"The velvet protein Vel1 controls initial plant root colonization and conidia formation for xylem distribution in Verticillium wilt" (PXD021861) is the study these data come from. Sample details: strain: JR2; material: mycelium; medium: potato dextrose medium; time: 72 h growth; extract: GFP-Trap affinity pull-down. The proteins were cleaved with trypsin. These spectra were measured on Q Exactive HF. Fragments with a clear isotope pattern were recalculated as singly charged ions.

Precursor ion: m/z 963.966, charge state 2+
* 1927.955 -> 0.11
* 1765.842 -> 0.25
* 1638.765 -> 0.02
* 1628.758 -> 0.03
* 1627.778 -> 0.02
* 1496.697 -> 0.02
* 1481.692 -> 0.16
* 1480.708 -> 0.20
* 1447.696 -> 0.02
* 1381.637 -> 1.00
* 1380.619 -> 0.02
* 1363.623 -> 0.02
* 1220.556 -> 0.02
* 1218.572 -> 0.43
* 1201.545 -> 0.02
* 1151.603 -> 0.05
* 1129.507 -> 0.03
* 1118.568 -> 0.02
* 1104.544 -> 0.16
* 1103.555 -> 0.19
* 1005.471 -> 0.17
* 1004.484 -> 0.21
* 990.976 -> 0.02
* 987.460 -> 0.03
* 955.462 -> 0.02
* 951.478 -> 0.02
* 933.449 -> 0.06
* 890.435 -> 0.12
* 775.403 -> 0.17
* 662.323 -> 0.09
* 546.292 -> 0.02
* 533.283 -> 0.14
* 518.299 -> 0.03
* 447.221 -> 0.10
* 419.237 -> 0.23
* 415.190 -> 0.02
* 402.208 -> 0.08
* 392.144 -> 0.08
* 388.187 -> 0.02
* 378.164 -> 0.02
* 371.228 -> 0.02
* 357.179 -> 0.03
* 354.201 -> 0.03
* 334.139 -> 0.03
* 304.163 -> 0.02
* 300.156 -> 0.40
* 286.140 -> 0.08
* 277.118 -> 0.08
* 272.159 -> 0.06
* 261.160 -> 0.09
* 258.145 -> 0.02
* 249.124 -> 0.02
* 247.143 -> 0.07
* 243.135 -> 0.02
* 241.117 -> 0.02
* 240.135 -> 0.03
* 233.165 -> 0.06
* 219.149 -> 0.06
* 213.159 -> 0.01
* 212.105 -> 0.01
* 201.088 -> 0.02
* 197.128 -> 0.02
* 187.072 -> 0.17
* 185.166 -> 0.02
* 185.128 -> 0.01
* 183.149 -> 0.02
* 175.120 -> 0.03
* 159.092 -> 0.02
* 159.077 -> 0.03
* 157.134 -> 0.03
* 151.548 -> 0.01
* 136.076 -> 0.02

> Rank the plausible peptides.
GELFVYDVNDIENPFR
Reliability: 0.99

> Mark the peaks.
1381.637 y11; 1218.572 y10; 300.156 b3; 419.237 y3; 1004.484 y8; 1480.708 y12; 1103.555 y9; 187.072 b2; 775.403 y6; 533.283 y4; 890.435 y7; 447.221 b4; 662.323 y5; 261.160 internal LF; 402.208 y3-NH3; 247.143 internal FV; 272.159 a3; 233.165 internal LF-CO; 219.149 internal FV-CO; 357.179 internal IEN; 159.077 a2; 987.460 y8-NH3; 518.299 a5; 175.120 y1; 1627.778 y13; 136.076 immonium Y; 378.164 internal VYD; 955.462 parent-NH3 2+; 546.292 b5; 243.135 internal EL; 1363.623 y11-H2O; 1201.545 y10-NH3; 212.105 internal NP

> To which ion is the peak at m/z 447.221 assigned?
The m/z 447.221 peak is b4, meaning the first 4 residues (GELF), charge 1+.

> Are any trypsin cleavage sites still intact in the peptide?
None present.

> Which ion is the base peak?
The ion observed at m/z 1381.637 is y11. It represents the last 11 residues (YDVNDIENPFR), charge 1+.